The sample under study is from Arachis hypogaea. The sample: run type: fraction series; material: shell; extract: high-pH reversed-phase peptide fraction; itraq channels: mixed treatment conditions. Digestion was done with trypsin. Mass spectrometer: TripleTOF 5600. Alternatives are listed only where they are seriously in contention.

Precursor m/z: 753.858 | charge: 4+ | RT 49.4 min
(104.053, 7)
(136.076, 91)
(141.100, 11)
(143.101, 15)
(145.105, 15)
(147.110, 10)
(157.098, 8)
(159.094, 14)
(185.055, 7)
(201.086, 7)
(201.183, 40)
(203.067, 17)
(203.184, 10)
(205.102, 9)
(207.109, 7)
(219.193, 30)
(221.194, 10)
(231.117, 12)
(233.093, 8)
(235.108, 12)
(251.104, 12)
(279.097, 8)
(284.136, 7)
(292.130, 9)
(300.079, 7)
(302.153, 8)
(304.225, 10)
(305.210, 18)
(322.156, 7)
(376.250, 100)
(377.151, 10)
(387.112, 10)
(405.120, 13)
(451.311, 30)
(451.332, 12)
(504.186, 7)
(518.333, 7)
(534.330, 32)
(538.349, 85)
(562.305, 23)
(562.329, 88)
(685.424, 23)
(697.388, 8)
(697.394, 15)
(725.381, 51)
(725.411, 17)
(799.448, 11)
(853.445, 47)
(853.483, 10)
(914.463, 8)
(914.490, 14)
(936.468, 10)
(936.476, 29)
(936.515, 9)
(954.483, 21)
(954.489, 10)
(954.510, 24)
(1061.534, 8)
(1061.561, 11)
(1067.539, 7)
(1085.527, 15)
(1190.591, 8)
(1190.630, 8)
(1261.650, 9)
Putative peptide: (itraq8)-AWYQTMVSDSDYAEFDNFSK(itraq8)
Probability: 0.99
PTMs: an iTRAQ 8-plex tag on the N-terminus and an iTRAQ 8-plex tag on K20
Formula: C122[13C]14H194N30[15N]2O43S
Bonds covered: 14 of 19
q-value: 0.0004
Measured neutral mass: 3011.403 Da
What each peak is: [(376.25, "b1"), (136.08, "imm(Y)"), (562.33, "b2"), (538.35, "y2"), (725.38, "b3"), (853.45, "b4"), (534.33, "a2"), (451.31, "y1"), (936.48, "b5-H2O"), (685.42, "y3"), (305.21, "cleaved tag"), (203.07, "int(SD)"), (697.39, "a3"), (1085.53, "b6"), (159.09, "imm(W)"), (914.49, "y5"), (405.12, "int(SDSD)"), (235.11, "int(YA)"), (251.10, "int(DY-CO)"), (231.12, "int(MV)"), (799.45, "y4"), (1061.56, "y6"), (954.49, "b5"), (1261.65, "y8"), (233.09, "int(TM)"), (279.10, "int(DY)"), (1190.59, "y7"), (201.09, "int(AE)"), (185.06, "int(SD-H2O)"), (104.05, "imm(M)"), (1067.54, "b6-H2O")]